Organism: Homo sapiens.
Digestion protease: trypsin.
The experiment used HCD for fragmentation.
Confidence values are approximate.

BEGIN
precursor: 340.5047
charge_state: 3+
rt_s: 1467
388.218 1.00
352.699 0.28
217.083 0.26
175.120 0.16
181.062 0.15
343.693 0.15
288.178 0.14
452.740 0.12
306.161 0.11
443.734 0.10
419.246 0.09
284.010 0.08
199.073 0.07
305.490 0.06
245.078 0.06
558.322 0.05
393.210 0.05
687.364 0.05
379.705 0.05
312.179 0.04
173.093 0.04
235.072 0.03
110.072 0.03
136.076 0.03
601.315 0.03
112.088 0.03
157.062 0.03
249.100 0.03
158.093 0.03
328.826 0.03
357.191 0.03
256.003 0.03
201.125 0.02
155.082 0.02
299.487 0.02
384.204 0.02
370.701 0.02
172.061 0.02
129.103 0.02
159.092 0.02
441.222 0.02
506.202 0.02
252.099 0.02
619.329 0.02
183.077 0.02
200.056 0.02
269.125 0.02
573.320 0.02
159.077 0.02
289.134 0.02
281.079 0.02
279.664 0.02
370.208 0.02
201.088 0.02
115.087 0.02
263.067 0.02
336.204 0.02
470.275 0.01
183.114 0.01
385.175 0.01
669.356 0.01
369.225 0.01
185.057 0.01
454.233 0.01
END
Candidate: DEAERIMR
Chance of being right: 99%
Close rivals: none found
Mods: none | Chemical formula: C40H70N14O15S | Calculated monoisotopic mass: 1018.4866 Da | Cleavages seen: 7 of 7 | Protein: Dipeptidase 1 (DPEP1, P16444) | Stretches of unproven order: none
Fragment matches: {"y6²⁺": 388.218, "y5²⁺": 352.699, "a2": 217.083, "y1": 175.120, "y5-H2O²⁺": 343.693, "y4²⁺": 288.178, "y7²⁺": 452.740, "y2": 306.161, "y7-H2O²⁺": 443.734, "y3": 419.246, "b2": 245.078, "y4-NH3": 558.322, "y5-NH3": 687.364, "y6-NH3²⁺": 379.705, "internal EA-CO": 173.093, "imm R-NH3": 112.088, "y1-NH3": 158.093, "internal AER": 357.191, "internal EA-H2O": 183.077, "y2-NH3": 289.134, "y4-NH3²⁺": 279.664, "internal EA": 201.088, "internal AERI": 470.275}